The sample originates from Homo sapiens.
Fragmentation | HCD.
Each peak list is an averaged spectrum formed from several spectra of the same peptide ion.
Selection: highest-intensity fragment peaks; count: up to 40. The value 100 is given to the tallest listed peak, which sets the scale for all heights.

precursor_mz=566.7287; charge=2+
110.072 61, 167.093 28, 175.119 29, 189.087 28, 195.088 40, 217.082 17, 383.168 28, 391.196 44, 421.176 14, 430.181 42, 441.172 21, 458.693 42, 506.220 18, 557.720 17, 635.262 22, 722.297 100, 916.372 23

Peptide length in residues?
The peptide has 10 residues.

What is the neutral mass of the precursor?
First m/z − 1.00728, then × 2: 1131.443 Da.

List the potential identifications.
  SEGHSEDSER (99%)

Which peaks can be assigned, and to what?
110.072 [imm(H)]; 167.093 [int. GH-CO]; 175.119 [y1]; 189.087 [a2]; 195.088 [int. GH]; 217.082 [b2]; 391.196 [y3]; 421.176 [y7-H2O²⁺]; 430.181 [y7²⁺]; 458.693 [y8²⁺]; 506.220 [y4]; 557.720 [precursor-H2O²⁺]; 635.262 [y5]; 722.297 [y6]; 916.372 [y8]

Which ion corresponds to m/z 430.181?
Ion y7²⁺ is the peak at m/z 430.181: the last 7 residues (HSEDSER), charge 2+.

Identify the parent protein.
Filaggrin (FLG, P20930), residues 303 to 312.

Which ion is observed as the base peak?
The ion observed at m/z 722.297 is y6. It represents the last 6 residues (SEDSER), charge 1+.